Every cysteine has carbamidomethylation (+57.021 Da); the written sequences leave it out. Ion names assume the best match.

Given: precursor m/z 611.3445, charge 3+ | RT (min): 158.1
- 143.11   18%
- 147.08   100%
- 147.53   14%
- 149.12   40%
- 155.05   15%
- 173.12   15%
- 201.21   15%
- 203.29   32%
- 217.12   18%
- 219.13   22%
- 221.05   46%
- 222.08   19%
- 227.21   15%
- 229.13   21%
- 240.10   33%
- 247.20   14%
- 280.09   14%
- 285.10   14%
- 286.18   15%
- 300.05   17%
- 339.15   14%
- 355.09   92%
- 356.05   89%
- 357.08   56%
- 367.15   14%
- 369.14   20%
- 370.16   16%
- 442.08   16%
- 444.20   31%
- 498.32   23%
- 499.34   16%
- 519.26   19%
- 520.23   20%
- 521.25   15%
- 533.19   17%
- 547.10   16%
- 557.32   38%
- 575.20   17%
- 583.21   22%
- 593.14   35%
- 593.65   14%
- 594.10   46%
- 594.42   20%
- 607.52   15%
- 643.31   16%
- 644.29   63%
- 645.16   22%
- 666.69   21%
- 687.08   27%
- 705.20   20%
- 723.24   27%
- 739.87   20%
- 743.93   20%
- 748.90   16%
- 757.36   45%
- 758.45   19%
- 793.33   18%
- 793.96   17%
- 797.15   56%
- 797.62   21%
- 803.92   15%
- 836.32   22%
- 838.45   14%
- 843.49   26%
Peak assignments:
y1 +K 147.08
y4 +PSL 444.20
y5 +L 557.32
y6 +S 644.29
y7 +L 757.36
y13^2+ 643.31
y15^2+ +PL 748.90
y16^2+ +P 797.15
b2 +[Gln->pyro-Glu]-QQ 240.10
b17^2+ 843.49
a5 519.26
y6 isotope 645.16
y7 isotope 758.45
Proposed peptides: {"[Gln->pyro-Glu]-QQPPLGPSSSLLSLPSLK": "90%"}
Calculated monoisotopic mass: 1831.0091 Da
Matched intensity: 29%
Bonds covered: 8 of 17
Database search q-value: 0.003

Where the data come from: Source organism: Mus musculus. Protease for the digest: trypsin. These are HCD spectra acquired on Orbitrap Fusion Lumos. MS2 resolution: low (0.5 m/z tolerance).